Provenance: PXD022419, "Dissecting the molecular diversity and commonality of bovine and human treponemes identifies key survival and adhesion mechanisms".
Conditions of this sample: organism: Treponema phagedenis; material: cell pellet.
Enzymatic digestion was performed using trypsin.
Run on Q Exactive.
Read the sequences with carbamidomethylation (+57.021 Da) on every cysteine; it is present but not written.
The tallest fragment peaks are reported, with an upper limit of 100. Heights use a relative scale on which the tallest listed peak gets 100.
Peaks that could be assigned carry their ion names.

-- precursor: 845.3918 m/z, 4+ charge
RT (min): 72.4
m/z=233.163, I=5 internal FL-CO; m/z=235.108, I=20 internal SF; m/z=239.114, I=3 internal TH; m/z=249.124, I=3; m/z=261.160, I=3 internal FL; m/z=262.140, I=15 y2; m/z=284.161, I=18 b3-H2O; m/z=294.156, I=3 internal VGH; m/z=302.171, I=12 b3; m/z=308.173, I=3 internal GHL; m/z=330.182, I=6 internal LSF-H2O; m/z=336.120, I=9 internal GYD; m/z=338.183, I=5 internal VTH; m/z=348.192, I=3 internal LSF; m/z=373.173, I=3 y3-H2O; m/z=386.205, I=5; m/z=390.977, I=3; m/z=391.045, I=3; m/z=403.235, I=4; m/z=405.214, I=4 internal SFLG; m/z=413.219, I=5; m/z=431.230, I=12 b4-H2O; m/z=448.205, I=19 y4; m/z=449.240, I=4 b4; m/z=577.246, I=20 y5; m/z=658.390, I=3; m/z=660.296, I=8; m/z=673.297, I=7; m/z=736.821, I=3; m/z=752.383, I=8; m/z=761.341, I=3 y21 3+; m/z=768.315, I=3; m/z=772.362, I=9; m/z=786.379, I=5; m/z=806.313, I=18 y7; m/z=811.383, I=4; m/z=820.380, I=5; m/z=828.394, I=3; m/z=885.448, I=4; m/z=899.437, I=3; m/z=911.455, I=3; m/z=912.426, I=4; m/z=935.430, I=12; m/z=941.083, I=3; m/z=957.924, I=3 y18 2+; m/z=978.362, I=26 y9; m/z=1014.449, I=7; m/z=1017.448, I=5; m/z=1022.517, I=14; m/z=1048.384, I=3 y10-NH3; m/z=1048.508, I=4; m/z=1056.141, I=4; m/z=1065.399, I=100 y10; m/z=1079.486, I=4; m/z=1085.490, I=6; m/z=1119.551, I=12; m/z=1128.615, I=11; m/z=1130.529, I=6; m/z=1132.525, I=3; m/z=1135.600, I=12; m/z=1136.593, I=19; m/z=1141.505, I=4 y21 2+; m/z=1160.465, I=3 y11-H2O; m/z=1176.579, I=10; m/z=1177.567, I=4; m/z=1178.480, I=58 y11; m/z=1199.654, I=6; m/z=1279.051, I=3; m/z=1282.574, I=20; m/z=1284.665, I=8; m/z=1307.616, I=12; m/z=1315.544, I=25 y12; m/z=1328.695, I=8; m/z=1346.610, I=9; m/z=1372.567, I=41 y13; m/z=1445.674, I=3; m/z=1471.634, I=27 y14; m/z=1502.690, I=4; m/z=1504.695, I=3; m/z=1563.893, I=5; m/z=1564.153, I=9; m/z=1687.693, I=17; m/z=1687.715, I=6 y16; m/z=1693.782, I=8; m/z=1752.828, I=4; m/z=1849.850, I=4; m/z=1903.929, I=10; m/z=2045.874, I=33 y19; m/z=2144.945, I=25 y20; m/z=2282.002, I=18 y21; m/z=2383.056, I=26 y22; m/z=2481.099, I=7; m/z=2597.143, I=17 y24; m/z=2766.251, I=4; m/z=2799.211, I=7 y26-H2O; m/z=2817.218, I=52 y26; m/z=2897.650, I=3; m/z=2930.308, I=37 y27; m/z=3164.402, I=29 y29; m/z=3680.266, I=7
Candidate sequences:
#1 TLSFLGYDVTHVMNITDVGHLSGDNDEGEDK: 99%
Mods: none | Molecular formula: C144H220N38O54S | Calculated monoisotopic mass: 3377.5358 Da | Error: +0.7 ppm | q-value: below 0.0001 | Precursor neutral mass: 3377.538 Da | Order not fixed by the main ion series: T1-L2, G6-Y7, D8-V9, N14-I15, T16-D17, G23-D24, N25-D26, G28-E29, D30-K31